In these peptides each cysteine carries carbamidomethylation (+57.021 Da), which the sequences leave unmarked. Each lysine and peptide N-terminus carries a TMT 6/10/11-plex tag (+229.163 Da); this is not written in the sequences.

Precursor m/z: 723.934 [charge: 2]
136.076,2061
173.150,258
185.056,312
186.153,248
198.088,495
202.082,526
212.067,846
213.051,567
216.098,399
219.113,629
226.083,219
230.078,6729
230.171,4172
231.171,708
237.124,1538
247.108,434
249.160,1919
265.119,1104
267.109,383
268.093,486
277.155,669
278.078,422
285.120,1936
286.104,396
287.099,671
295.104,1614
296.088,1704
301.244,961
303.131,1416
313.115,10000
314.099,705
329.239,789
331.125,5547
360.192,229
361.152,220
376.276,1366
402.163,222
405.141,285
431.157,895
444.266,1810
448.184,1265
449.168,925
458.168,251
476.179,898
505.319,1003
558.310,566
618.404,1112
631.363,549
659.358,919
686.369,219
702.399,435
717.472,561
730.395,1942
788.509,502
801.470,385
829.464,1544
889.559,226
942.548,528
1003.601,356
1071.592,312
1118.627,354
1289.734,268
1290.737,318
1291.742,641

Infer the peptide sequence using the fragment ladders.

The precursor appears at m/z 723.934 with charge 2+; its neutral mass is 1445.853 Da.

The y series goes from the C-terminus, and its starting value is water plus a proton (19.018):
y1 376.276: +357.258 = K(+229.16)
y2 505.319: +129.043 = E
y3 618.404: +113.085 = L/I
y4 717.472: +99.068 = V
y5 788.509: +71.037 = A
y6 889.559: +101.050 = T
y7 1003.601: +114.042 = N
y8 1118.627: +115.026 = a mass that would fit D
MH+ minus the last y ion: 328.23 = V with the terminal +229.16

Reading from the N-terminal end, the b series starts at a proton (1.007):
b1 329.239: +328.232 = V with the terminal +229.16
b2 444.266: +115.027 = a mass that would fit D
b3 558.310: +114.044 = N
b4 659.358: +101.048 = T
b5 730.395: +71.037 = A
b6 829.464: +99.069 = V
b7 942.548: +113.084 = L/I
b8 1071.592: +129.044 = E
Last b ion to whole peptide (MH+, less water): 357.26 = K(+229.16)

Putting the steps together: V{115.027}NTAVLEK. This is not a full sequence. I and L are not distinguished.

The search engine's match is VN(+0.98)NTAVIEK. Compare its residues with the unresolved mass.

115.027: N(+0.98), 115.027 by calculation
Whole peptide: calculated 1445.850 Da, measured 1445.853.

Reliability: confident
Annotation: 230.171: cleaved tag | 231.171: cleaved tag+i | 301.244: a1 | 313.115: internal N(+0.98)NT-H2O | 329.239: b1 | 331.125: internal N(+0.98)NT | 376.276: y1 | 402.163: internal N(+0.98)NTA | 444.266: b2 | 505.319: y2 | 558.310: b3 | 618.404: y3 | 631.363: a4 | 659.358: b4 | 702.399: a5 | 717.472: y4 | 730.395: b5 | 788.509: y5 | 801.470: a6 | 829.464: b6 | 889.559: y6 | 942.548: b7 | 1003.601: y7 | 1071.592: b8 | 1118.627: y8